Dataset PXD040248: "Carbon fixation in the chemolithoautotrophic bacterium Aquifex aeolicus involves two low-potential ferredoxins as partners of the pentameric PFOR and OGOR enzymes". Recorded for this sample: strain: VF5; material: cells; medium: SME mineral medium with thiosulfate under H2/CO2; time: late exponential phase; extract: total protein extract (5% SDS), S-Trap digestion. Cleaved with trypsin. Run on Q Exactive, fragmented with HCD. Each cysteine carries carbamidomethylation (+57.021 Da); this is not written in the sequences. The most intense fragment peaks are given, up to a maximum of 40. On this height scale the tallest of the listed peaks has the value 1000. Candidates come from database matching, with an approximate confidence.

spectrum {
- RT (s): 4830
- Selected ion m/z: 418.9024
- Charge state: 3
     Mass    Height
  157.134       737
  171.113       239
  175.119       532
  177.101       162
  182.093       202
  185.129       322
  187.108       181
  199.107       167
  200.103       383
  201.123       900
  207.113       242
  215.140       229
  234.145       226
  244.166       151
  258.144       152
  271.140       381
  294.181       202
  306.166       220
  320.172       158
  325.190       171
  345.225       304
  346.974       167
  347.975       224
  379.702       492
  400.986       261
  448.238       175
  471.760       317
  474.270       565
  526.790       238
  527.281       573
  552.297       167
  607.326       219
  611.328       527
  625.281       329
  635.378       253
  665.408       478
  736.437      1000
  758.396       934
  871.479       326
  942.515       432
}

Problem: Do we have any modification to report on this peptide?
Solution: The answer is no.

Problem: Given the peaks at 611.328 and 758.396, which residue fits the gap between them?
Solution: Subtraction gives 147.068, which matches the residue mass of phenylalanine (F) (147.068).

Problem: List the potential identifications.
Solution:
#1 LAQAIFHEGLR - 99%

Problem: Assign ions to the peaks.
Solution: {"y1": 175.119, "y3": 345.225, "y4": 474.270, "y5": 611.328, "y5^2": 306.166, "y6": 758.396, "y6^2": 379.702, "y7": 871.479, "y8": 942.515, "y8^2": 471.760, "b2": 185.129, "y9-H2O^2": 526.790, "y9-NH3^2": 527.281, "a2": 157.134, "internal GL": 171.113, "internal AQ": 200.103, "internal AQA": 271.140}

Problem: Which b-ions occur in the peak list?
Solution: b2.

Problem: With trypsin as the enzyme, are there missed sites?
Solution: It has none.

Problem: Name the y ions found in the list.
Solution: y1, y3, y4, y5, y6, y7 and y8.